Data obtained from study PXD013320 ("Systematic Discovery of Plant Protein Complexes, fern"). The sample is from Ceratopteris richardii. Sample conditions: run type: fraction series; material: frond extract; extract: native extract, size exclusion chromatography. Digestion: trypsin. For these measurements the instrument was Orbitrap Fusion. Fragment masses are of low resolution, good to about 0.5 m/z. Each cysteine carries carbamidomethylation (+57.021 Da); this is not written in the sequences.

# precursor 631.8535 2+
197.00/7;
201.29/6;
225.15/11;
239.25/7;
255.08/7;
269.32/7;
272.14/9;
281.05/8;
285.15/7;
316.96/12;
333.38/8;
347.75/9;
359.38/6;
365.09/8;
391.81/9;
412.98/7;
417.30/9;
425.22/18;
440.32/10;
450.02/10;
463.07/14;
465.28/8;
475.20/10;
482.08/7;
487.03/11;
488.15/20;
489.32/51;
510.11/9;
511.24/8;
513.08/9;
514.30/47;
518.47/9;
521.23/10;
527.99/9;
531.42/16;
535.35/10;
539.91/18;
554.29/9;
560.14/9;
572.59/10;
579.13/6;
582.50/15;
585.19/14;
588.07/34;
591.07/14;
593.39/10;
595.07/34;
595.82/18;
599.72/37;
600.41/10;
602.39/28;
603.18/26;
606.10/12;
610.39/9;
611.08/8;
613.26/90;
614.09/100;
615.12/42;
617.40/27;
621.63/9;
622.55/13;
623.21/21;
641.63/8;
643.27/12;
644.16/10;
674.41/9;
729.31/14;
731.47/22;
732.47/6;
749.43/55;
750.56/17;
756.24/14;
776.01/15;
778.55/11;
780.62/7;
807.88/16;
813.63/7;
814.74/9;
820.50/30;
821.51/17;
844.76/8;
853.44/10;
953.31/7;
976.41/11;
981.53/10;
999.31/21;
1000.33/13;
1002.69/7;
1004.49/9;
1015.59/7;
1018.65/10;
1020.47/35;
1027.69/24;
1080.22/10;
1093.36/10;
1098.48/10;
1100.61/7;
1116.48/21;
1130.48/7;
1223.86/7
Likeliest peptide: EIAEAFLGSVVK
Chance of being right: 99%
Formula: C58H95N13O18 | Monoisotopic mass: 1261.6918 Da | Precursor error: +0.5 ppm | Share of listed intensity explained: 23% | Cleavages seen: 5 of 11 | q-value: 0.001 | Taxon: Ceratopteris richardii
What each peak is:
y7: 749.43
y5: 489.32
b5: 514.30
y10: 1020.47
y8: 820.50
y6: 602.39
y7-H2O: 731.47
b4-H2O: 425.22
y7 iso1: 750.56
y8 iso1: 821.51
b6-H2O: 643.27
b2-H2O: 225.15
b11-H2O: 1098.48
y10-H2O: 1002.69